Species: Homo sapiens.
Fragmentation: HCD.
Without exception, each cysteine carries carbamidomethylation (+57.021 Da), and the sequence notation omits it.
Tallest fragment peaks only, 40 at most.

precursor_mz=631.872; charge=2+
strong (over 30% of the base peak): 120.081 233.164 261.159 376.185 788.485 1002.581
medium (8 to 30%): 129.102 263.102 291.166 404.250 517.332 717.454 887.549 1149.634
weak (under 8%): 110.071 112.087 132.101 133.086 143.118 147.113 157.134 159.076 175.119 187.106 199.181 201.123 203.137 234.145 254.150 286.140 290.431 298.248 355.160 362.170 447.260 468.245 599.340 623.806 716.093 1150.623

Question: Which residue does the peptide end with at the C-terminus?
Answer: Lysine (K).

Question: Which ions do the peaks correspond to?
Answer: y1 +K (147.113), y2 +S (234.145), y3 +G (291.166), y4 +L (404.250), y5 +I (517.332), y7 +SI (717.454), y8 +A (788.485), y9 +V (887.549), y10 +D (1002.581), y11 +F (1149.634), b2 +IF (261.159), b3 +D (376.185), y1-H2O (129.102), a2 (233.164), internal AS (159.076), internal SI (201.123), internal FD (263.102), internal DVA (286.140), internal FDV (362.170), immonium F (120.081)

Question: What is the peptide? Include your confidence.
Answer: IFDVASIILGSK (confident, 99%)

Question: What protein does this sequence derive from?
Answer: Transformation/transcription domain-associated protein (TRRAP, Q9Y4A5), residues 1118 to 1129.

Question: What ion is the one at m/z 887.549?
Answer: m/z 887.549 represents y9, namely the last 9 residues (VASIILGSK), charge 1+.

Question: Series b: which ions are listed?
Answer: b2 and b3.

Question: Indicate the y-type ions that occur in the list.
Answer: y1, y2, y3, y4, y5, y7, y8, y9, y10 and y11.